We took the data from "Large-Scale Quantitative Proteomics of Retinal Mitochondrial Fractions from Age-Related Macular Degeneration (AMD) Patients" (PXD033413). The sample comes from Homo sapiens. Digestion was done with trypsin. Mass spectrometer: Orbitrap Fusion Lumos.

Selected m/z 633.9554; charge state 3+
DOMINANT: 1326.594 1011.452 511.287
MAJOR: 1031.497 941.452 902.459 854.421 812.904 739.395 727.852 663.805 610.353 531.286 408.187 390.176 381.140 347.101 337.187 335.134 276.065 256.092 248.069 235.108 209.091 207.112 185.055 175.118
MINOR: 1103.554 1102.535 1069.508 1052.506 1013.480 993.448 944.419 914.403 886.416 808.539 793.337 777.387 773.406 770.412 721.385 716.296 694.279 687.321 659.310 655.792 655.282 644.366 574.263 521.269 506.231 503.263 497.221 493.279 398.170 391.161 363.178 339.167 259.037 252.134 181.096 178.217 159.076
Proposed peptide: DC[Carbamidomethyl]AVKPC[Carbamidomethyl]QSDEVPD[Dehydrated]GIK
Confidence: strong, 85%
Alternative assignments: none found
Calculated mass: 1898.8502 Da
Mass error: -3.1 ppm
Intensity explained: 41%
Bonds covered: 10 of 16
Species: Homo sapiens
Fragment ions: 511.287 (y5) | 610.353 (y6) | 739.395 (y7) | 854.421 (y8) | 941.452 (y9) | 1069.508 (y10) | 1326.594 (y12) | 663.805 (y12^2) | 727.852 (y13^2) | 777.387 (y14^2) | 812.904 (y15^2) | 276.065 (b2) | 347.101 (b3) | 574.263 (b5) | 493.279 (y5-18) | 721.385 (y7-18) | 655.282 (y12-17^2) | 248.069 (a2)